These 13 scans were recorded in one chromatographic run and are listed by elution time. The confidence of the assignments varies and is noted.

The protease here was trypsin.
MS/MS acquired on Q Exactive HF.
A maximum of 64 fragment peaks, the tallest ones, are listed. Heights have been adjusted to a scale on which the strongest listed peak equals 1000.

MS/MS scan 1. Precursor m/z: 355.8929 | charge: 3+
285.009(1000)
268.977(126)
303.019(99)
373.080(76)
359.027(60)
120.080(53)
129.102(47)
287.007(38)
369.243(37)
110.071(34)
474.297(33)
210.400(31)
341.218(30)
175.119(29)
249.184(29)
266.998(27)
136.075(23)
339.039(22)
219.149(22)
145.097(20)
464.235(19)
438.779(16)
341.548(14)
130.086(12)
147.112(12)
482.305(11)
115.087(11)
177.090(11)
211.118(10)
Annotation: no assignments
ID: unidentified

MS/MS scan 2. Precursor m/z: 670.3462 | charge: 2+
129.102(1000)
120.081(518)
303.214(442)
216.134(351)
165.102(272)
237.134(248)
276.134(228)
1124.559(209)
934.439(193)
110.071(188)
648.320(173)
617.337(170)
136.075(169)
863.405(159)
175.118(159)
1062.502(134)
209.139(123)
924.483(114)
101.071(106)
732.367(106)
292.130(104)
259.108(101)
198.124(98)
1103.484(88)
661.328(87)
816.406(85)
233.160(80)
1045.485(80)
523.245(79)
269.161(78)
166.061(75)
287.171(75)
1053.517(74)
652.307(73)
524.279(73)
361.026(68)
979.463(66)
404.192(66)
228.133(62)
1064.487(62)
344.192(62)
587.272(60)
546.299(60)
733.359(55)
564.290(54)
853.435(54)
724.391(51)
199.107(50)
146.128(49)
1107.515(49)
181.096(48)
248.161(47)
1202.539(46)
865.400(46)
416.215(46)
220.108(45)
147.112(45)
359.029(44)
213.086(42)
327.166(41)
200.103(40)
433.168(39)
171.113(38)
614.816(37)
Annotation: no assignments
ID: no confident match
Several fragments fit a peptide of similar m/z: FQQAMDAAGDKR, 2+, precursor 669.32. Ions: 175.118 y1 | 276.134 b2 | 303.214 y2 | 404.192 b3 | 546.299 y5 | 617.337 y6 | 732.367 y7 | 863.405 y8 | 934.439 y9 | 1062.502 y10

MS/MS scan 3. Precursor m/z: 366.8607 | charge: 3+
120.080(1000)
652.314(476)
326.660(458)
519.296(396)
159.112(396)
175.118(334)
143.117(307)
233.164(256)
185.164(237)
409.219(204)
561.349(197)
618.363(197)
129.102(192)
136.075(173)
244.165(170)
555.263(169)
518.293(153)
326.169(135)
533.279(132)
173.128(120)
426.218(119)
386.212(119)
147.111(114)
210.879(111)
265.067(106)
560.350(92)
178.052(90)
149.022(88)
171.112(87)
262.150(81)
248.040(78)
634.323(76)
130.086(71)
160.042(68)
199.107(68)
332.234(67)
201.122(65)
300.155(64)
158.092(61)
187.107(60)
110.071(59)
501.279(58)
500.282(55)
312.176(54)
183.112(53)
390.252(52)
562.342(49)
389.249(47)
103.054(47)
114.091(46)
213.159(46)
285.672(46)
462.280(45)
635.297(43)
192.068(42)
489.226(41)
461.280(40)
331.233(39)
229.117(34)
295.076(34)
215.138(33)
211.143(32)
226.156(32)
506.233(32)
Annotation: 110.071 H immonium | 120.080 F immonium | 158.092 y1-NH3 | 175.118 y1 | 233.164 a2 | 312.176 y2 | 326.169 internal VPE | 326.660 y5²⁺ | 426.218 y3 | 555.263 y4 | 652.314 y5
ID: FISVPENHR, good
PTMs: none
Bonds covered: 5 of 8
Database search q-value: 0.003

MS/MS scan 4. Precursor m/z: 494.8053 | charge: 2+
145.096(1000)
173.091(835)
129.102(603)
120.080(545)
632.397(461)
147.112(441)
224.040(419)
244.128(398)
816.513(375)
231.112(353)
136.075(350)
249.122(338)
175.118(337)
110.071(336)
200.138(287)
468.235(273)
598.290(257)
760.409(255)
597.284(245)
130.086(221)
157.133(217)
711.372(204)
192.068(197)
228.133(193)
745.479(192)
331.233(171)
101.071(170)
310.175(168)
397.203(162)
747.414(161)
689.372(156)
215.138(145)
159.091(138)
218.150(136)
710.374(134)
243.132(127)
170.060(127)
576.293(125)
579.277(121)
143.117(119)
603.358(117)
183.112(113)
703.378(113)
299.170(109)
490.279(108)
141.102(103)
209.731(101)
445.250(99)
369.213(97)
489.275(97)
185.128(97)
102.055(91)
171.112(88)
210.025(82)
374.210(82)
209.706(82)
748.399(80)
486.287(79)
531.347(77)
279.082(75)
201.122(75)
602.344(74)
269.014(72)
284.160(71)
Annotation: no assignments
ID: no peptide assigned

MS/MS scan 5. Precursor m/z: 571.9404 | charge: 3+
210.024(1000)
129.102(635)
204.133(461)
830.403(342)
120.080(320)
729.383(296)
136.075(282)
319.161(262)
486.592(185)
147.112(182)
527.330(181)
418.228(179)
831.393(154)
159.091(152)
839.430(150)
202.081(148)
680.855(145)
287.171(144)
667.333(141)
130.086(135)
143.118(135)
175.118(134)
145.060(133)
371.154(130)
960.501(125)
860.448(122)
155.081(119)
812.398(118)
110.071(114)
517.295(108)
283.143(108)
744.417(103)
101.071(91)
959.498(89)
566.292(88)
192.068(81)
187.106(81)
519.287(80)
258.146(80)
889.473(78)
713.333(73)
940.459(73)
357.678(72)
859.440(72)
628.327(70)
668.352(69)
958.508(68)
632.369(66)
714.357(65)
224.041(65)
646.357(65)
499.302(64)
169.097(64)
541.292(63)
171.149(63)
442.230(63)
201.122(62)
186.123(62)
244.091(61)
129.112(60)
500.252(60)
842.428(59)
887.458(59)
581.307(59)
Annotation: no assignments
ID: unidentified

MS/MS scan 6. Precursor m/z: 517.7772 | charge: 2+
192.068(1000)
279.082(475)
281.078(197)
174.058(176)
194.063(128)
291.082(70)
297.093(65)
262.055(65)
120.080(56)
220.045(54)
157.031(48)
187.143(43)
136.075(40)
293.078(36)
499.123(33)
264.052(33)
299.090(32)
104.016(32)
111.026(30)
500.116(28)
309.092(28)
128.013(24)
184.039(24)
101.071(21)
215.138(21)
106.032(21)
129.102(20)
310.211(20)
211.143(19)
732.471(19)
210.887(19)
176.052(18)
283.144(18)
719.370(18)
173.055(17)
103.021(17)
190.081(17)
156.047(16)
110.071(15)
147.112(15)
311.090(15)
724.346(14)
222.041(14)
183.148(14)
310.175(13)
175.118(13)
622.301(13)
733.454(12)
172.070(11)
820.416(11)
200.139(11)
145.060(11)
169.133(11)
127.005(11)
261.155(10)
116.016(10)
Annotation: 120.080 F immonium | 129.102 y1-H2O | 147.112 y1 | 187.143 a2 | 215.138 b2 | 261.155 y3 | 719.370 y7 | 820.416 y8
ID: TLTPDFVGGK, speculative

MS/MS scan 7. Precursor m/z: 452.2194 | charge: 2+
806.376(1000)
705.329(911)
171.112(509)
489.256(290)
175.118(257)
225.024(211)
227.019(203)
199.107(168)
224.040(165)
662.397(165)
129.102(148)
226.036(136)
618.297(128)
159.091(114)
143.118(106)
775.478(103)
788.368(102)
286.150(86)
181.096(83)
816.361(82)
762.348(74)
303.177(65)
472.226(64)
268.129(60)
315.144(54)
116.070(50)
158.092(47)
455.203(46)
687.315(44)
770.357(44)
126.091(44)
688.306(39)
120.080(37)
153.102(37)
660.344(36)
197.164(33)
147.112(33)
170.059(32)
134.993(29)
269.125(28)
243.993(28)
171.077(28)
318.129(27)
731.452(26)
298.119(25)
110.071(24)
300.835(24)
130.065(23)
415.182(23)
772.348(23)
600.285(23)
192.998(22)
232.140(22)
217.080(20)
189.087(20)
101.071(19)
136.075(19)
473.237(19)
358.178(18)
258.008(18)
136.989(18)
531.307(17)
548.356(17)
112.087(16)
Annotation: 112.087 R-NH3 immonium | 143.118 a2 | 153.102 b2-H2O | 158.092 y1-NH3 | 159.091 W immonium | 171.112 b2 | 175.118 y1 | 268.129 b3-H2O | 600.285 y5-H2O | 618.297 y5 | 772.348 y7-H2O
ID: IGDAEGWR, speculative or IGDEAGWR, speculative or DGLWEAGR, speculative

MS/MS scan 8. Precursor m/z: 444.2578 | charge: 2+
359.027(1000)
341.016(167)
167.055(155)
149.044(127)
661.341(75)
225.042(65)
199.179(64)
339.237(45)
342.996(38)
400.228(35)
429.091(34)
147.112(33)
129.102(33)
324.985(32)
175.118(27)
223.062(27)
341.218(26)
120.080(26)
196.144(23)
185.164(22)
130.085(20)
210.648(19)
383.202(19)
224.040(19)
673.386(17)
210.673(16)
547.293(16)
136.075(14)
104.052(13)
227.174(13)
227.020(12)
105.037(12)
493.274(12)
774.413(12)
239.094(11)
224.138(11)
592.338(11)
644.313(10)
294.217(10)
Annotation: 120.080 F immonium | 175.118 y1 | 199.179 a2 | 227.174 b2 | 341.218 b3 | 383.202 y4-NH3 | 400.228 y4 | 547.293 y5 | 644.313 y6-NH3 | 661.341 y6 | 774.413 y7
ID: LINFPGAR, good
PTMs: none
Bonds covered: 5 of 7
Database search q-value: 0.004

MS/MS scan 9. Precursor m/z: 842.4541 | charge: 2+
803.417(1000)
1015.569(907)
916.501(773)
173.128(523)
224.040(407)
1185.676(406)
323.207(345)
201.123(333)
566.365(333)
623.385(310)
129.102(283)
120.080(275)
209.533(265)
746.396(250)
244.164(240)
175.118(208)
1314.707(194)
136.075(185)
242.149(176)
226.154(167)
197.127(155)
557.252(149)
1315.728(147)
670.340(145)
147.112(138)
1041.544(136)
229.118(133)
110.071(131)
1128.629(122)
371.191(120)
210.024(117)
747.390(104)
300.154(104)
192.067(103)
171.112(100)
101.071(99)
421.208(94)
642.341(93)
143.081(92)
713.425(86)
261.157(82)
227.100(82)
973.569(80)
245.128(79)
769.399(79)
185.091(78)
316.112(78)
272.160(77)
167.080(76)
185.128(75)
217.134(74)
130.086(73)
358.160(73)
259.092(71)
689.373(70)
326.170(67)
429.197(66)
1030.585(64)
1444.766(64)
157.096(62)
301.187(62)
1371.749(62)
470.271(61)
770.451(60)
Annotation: no assignments
ID: none found

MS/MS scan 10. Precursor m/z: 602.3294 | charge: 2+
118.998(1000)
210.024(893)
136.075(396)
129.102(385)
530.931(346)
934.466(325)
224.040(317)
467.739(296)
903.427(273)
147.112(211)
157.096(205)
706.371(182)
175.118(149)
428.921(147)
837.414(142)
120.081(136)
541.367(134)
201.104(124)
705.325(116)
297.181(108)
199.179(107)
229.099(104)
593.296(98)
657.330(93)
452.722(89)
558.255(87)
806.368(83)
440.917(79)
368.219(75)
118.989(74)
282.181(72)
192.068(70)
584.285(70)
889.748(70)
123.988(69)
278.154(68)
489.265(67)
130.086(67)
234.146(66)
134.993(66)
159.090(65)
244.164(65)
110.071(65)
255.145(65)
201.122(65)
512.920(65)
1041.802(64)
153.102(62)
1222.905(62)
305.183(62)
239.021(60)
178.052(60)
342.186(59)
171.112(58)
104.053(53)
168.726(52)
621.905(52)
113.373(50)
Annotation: 104.053 M immonium | 129.102 a2 | 130.086 y1-NH3 | 147.112 y1 | 157.096 b2 | 278.154 y2 | 467.739 y8²⁺ | 558.255 internal PMLSE | 593.296 y5 | 706.371 y6 | 837.414 y7 | 934.466 y8
ID: GVLPMLSEVMK, good
PTMs: none
Bonds covered: 7 of 10
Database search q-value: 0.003

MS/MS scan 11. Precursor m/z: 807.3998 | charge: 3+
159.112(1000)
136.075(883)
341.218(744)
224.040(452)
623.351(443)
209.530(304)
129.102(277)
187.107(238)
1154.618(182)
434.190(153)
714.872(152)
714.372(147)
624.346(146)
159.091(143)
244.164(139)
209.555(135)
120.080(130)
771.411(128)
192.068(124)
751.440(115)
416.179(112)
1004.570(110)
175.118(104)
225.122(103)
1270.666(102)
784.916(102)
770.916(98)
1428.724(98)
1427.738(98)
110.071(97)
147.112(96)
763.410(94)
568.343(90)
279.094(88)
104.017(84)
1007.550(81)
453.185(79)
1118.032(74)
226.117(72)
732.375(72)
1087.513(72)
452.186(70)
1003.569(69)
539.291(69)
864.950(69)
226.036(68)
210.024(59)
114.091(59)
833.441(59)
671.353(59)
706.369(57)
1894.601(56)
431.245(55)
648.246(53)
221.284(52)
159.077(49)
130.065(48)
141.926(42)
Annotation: no assignments
ID: no reliable match

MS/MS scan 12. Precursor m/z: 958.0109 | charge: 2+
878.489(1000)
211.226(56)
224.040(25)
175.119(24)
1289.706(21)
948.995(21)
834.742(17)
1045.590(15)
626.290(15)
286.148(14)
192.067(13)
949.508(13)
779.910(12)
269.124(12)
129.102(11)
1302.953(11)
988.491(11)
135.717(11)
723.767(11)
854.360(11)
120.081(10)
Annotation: no assignments
ID: no confident match

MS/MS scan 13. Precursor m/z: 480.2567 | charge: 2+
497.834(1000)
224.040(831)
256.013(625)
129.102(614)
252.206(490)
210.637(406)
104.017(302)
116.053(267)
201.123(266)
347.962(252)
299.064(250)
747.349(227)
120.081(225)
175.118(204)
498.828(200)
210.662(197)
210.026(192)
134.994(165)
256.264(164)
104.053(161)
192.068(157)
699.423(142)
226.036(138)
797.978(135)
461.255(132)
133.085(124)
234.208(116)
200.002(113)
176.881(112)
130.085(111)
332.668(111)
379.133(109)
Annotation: no assignments
ID: unidentified